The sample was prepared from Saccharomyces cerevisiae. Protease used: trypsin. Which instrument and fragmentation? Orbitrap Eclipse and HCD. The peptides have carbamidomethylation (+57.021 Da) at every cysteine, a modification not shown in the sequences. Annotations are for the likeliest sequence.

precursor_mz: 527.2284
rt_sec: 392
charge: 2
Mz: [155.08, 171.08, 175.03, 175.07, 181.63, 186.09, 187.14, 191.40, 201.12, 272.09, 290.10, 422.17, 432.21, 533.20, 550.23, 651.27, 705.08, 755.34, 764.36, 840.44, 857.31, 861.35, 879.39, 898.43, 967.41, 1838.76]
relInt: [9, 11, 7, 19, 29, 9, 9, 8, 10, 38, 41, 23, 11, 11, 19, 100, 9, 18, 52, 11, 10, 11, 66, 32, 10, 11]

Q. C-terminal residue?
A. It is lysine (K).

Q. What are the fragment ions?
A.
651.27 y5
879.39 y7
764.36 y6
290.10 b3
272.09 b3-H2O
422.17 y3
175.07 b2
550.23 y4
533.20 y4-NH3

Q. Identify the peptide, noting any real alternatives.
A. SSDLTQCDK
Assignment confidence: 99%

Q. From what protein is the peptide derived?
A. Protein LST4 (LST4, P34239), residues 170 to 178.